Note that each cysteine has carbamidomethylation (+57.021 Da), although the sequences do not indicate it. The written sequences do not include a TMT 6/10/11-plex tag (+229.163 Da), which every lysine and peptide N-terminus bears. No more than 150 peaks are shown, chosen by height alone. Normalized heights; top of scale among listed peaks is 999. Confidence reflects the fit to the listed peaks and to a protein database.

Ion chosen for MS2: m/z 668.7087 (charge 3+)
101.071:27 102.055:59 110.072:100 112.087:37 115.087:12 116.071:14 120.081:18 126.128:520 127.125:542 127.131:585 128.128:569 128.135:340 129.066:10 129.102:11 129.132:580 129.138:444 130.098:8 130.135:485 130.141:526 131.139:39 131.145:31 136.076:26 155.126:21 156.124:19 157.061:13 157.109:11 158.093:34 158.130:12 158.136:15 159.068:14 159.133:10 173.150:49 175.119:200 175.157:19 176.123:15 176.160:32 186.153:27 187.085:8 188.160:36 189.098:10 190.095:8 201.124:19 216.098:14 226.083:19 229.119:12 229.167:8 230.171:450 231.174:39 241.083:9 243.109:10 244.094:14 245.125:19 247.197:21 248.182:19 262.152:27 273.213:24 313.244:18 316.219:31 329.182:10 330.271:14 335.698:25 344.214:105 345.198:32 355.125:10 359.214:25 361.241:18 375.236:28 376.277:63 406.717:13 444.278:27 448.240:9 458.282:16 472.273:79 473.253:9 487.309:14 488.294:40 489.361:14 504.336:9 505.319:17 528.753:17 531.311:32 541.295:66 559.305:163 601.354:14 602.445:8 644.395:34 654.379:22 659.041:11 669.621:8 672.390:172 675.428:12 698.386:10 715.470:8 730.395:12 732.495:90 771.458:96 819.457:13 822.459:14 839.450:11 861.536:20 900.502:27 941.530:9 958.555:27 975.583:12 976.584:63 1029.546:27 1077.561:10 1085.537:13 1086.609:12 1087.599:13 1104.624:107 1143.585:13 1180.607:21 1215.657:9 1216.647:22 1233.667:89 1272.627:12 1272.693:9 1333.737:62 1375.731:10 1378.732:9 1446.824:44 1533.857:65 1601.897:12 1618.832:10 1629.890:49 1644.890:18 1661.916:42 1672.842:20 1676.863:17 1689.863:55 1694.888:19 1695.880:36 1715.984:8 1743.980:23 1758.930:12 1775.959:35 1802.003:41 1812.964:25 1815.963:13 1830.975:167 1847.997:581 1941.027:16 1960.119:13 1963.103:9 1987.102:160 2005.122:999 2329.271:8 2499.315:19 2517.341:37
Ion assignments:
127.13	tag reporter
129.13	tag reporter
128.13	tag reporter
127.13	tag reporter
130.14	tag reporter
126.13	tag reporter
130.14	tag reporter
230.17	cleaved tag
129.14	tag reporter
128.14	tag reporter
175.12	y1
672.39	b4
559.31	b3
1104.62	y7
344.21	b1
771.46	b5
732.50	y4
1233.67	y8
472.27	b2
541.30	b3-H2O
102.06	imm E
1629.89	b10
488.29	y6(2+)
231.17	cleaved tag iso1
131.14	tag reporter
112.09	imm R-NH3
158.09	y1-NH3
644.40	a4
531.31	a3
131.15	tag reporter
316.22	a1
375.24	y3
101.07	imm Q
1029.55	b7
444.28	a2
262.15	y2
900.50	b6
958.56	y6-NH3
1812.96	b12-NH3
654.38	b4-H2O
1216.65	y8-NH3
861.54	y5
245.13	y2-NH3
176.12	y1 iso1
601.35	NEK internal
1143.59	b8
1087.60	y7-NH3
975.58	y6
1601.90	a10
1272.63	b9
730.40	ENEK internal
1086.61	y7-H2O
157.11	y1-H2O
329.18	QSL internal
1215.66	y8-H2O
715.47	y4-NH3
Assignment: NQSLVEENEKLSR
Probability correct: 99%
Elemental formula: C79[13C]8H148N22[15N]2O29; Calculated mass: 2003.1053 Da; Precursor error: -0.5 ppm; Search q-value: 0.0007; Order taken from the database: none

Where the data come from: The origin of the sample is Homo sapiens. Sample conditions: strain: iPSC line with NKX2-1 GFP and SFTPC tdTomato reporters; material: iPSC-derived alveolar epithelial type 2 cells; genotype: doxycycline-inducible KRAS G12D in AAVS1; extract: whole proteome; tmt mix: doxycycline vs vehicle. Digested with trypsin. Instrument of acquisition: Q Exactive HF-X. Fragment m/z values are singly charged equivalents where a charge could be assigned, and as recorded otherwise.